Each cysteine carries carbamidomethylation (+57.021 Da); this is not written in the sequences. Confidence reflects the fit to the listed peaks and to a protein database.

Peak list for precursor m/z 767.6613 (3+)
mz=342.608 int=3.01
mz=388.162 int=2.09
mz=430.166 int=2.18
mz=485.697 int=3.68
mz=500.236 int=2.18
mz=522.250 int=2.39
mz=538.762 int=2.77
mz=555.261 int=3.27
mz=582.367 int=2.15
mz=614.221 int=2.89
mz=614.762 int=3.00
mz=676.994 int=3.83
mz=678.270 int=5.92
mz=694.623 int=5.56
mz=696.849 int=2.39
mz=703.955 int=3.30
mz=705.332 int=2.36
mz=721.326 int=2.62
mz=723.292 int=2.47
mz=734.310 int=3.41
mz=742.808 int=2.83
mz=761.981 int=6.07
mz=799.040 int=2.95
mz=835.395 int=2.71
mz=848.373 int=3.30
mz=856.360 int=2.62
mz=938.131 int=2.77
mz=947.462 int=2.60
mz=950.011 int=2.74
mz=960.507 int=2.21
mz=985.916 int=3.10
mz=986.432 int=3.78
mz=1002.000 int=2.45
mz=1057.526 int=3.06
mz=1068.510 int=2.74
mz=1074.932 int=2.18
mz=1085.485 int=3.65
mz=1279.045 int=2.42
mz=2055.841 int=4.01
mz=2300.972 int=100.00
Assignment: no confident match

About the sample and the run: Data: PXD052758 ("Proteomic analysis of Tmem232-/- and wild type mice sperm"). This sample is of Mus musculus origin. Experimental condition: material: sperm from caudal epididymis; time: 8 weeks old; multiplexed genotypes: Tmem232 knockout and wild type. The proteins had been digested by trypsin. Acquisition was done on timsTOF Pro. The peak lists were processed by MaxQuant, which moves fragments of known charge to their 1+ m/z.